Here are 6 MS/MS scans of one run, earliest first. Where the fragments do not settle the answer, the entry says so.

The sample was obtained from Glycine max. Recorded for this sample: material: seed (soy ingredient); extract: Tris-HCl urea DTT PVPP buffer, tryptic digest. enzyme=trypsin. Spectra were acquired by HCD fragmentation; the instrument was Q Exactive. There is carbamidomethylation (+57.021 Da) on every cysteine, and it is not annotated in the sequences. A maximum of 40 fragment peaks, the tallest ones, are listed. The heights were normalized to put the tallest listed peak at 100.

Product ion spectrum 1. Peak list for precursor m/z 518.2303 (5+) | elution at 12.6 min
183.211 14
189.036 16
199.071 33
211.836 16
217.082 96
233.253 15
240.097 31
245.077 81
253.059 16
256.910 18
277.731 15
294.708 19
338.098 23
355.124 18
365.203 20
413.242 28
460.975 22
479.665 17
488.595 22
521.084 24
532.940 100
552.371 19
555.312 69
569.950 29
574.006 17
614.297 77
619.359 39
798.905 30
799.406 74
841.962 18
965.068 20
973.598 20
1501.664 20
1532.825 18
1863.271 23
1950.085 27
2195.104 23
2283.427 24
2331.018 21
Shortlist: none found

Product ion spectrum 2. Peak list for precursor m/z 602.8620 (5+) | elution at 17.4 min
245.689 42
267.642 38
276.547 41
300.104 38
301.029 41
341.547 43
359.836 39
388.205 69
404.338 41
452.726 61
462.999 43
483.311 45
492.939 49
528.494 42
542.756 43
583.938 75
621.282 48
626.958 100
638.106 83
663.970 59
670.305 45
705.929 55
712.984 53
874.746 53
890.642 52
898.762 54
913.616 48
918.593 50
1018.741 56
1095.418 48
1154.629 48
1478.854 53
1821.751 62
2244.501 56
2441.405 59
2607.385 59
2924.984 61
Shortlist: no reliable match

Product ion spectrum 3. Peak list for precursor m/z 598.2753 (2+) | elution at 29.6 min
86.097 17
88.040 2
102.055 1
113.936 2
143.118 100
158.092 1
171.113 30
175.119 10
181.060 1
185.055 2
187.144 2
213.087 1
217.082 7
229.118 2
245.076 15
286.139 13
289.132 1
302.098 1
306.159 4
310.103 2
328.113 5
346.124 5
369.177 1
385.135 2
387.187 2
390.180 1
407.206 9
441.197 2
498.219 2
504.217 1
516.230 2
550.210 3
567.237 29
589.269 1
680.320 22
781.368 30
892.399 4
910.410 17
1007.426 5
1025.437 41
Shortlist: unidentified

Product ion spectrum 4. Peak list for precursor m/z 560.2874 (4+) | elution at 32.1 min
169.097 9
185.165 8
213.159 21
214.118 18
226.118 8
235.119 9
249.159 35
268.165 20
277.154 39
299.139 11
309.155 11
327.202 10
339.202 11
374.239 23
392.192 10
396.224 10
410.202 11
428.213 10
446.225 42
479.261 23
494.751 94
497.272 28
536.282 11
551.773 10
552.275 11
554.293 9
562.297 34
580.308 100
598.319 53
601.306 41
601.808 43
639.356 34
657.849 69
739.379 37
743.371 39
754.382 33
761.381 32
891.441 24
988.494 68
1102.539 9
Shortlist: unknown

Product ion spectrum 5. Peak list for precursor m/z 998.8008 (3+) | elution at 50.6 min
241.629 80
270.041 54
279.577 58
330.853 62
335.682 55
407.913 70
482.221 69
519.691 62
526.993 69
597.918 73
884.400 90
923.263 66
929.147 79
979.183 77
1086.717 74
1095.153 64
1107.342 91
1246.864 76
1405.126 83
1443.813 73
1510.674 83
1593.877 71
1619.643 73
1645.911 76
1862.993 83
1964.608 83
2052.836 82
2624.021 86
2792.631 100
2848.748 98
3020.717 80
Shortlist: unknown

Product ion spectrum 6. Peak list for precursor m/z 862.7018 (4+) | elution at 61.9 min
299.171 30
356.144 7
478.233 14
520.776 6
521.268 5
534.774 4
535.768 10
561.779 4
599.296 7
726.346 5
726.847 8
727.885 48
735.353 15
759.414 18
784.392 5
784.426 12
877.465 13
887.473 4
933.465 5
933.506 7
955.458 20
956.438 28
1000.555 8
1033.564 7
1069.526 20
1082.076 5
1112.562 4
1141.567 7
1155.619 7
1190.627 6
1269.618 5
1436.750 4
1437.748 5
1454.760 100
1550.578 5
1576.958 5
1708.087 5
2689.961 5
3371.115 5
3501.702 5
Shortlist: not identified
Some peaks fit a peptide that may have been co-isolated: TNDRPSIGNLAGANSLLNALPEEVIQHTFNLK, 4+, precursor 862.45. Ions: 759.414 = y6 | 784.392 = b7 | 887.473 = y7 | 955.458 = b9 | 1000.555 = y8 | 1454.760 = y12